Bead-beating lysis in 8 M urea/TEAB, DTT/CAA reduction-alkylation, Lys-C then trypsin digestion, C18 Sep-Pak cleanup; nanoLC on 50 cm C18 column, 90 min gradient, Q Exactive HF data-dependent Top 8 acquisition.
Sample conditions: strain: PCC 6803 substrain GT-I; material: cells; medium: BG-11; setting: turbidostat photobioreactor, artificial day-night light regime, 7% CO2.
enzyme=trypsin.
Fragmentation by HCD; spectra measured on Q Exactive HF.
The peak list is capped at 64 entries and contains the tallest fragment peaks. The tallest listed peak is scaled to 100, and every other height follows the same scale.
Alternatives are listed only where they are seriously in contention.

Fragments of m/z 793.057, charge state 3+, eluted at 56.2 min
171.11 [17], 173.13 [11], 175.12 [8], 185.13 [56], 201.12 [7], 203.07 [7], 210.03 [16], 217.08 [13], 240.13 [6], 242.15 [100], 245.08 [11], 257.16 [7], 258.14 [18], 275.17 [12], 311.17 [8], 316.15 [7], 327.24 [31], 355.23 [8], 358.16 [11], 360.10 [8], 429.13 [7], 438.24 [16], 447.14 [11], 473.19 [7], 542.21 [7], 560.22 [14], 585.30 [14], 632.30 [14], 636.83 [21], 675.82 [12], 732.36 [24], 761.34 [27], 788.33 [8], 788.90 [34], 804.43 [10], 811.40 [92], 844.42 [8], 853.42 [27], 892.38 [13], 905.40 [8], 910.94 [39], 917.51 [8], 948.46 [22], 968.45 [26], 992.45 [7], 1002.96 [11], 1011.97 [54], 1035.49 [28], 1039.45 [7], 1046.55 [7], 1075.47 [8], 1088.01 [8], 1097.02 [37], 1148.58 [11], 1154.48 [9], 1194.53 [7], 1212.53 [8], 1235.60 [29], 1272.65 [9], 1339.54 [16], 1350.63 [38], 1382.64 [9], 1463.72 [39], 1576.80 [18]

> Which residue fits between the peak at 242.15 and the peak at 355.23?
A gap of 113.08 fits leucine or isoleucine (L/I), residue mass 113.08.

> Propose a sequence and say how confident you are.
- AIGLSDN[+0.9840]EILDSLSHPEFYQK: 99%

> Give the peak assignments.
y2 (275.17), y3 (438.24), y4 (585.30), y6 (811.40), y7 (948.46), y8 (1035.49), y9 (1148.58), y10 (1235.60), y11 (1350.63), y11++ (675.82), y12 (1463.72), y12++ (732.36), y13 (1576.80), y13++ (788.90), y14++ (853.42), y15++ (910.94), y16++ (968.45), y17++ (1011.97), y19++ (1097.02), b2 (185.13), b3 (242.15), b4 (355.23), y2-H2O (257.16), y2-NH3 (258.14), y14-H2O++ (844.42), y17-H2O++ (1002.96), y19-H2O++ (1088.01), a4 (327.24), internal IG (171.11), internal LS-CO (173.13), internal LS (201.12), internal SD (203.07), internal N[+0.9840]E-CO (217.08), internal N[+0.9840]E (245.08), internal LSD (316.15), internal N[+0.9840]EI (358.16), internal DN[+0.9840]E (360.10), internal SDN[+0.9840]E (447.14), internal DN[+0.9840]EI (473.19)

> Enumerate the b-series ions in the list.
b2, b3 and b4.

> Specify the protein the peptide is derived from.
DNA-directed RNA polymerase subunit beta (rpoB, P77965), residues 183 to 203.